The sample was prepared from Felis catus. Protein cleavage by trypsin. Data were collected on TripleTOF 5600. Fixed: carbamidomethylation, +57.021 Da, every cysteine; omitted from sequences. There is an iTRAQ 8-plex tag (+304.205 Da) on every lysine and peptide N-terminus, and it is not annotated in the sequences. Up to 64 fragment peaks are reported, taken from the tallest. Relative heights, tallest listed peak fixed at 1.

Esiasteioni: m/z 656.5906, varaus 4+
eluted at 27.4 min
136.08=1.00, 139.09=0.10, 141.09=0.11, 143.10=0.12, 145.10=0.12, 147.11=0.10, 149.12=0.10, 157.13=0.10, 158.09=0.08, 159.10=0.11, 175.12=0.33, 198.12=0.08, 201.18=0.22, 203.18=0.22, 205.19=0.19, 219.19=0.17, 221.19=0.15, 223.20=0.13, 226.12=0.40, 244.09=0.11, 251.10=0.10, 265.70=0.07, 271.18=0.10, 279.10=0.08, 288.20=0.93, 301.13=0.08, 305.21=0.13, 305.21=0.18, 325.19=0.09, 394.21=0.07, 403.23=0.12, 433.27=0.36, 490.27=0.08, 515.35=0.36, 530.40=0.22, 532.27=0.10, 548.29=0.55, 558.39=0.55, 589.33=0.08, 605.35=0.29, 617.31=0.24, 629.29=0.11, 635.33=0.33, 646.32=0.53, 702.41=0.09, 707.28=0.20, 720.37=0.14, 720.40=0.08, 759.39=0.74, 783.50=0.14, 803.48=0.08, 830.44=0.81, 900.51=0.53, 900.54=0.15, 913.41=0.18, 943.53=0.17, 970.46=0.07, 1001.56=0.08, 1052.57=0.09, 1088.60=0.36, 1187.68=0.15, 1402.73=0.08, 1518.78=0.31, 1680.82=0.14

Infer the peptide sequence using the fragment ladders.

The precursor appears at m/z 656.5906 with charge 4+; its neutral mass is 2622.333 Da.

Here is the y series, read from the C-terminus and starting from water plus a proton (19.018):
y1 175.12: +156.10 = R
y2 288.20: +113.08 = L/I
y3 403.23: +115.03 = D
y4 532.27: +129.04 = E
y5 646.32: +114.05 = N
y6 759.39: +113.07 = L/I
y7 830.44: +71.05 = A
y8 943.53: +113.09 = L/I
From the last y ion up to MH+: 1679.81 = an unread stretch

Reading the b ions from the N-terminus, with a proton (1.007) as the start:
b1 433.27: +432.26 = Q with the terminal +304.21
b2 548.29: +115.02 = D
b3 635.33: +87.04 = S
b5 913.41: +278.08 = tentatively D + Y, or M + M(+15.99), order unknown
b7 1402.73: +489.32 = tentatively G + K(+304.21), order unknown
b9 1680.82: +278.09 = tentatively D + Y, or F + M, or M + M(+15.99), order unknown

Sequence with mass gaps: QDS<gap 278.08><gap 489.32><gap 278.09>LALNEDLR. L stands for leucine or isoleucine, which have the same mass.

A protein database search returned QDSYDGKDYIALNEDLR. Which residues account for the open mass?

278.08 = YD (calculated 278.090)
489.32 = GK[+304.2054] (calculated 489.322)
278.09 = DY (calculated 278.090)
Total: 2622.339 Da calculated, 2622.333 Da from the precursor.

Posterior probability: 0.99
Peak identities: imm(Y) (136.08), y2 (288.20), y7 (830.44), y6 (759.39), b2 (548.29), y5 (646.32), b1 (433.27), y1 (175.12), b3 (635.33), internal DGK (605.35), b3-H2O (617.31), b5 (913.41), intact tag (305.21), y8 (943.53), b9 (1680.82), y3 (403.23), y5-NH3 (629.29), internal NE (244.09), internal SY (251.10), y4 (532.27), y2-NH3 (271.18), internal YD (279.10), y1-NH3 (158.09), b7 (1402.73), b6 (970.46)